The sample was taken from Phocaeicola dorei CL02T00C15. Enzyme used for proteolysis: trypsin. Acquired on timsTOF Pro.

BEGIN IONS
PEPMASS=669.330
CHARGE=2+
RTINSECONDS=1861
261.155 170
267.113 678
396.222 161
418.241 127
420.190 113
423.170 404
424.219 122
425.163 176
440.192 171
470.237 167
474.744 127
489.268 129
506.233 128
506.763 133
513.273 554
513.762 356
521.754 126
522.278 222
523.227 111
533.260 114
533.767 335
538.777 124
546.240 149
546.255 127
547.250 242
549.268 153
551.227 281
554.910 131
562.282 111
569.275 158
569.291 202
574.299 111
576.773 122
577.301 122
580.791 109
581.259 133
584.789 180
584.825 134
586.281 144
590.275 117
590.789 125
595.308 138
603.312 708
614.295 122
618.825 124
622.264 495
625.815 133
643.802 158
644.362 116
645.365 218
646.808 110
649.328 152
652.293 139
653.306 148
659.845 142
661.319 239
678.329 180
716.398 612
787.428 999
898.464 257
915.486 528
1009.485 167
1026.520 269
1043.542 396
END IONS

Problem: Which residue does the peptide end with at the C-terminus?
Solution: Lysine, K.

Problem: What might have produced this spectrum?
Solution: MYQQAINDINK (99%)

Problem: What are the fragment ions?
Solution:
261.155  y2
489.268  y4
603.312  y5
716.398  y6
787.428  y7
915.486  y8
1043.542  y9
522.278  y9^2
423.170  b3
551.227  b4
622.264  b5
586.281  y5-NH3
898.464  y8-NH3
1026.520  y9-NH3
513.273  y9-H2O^2
513.762  y9-NH3^2
267.113  a2
420.190  internal-YQQ

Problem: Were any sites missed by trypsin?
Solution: Zero.

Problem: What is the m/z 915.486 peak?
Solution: m/z 915.486 = y8; the last 8 residues (QAINDINK), charge 1+.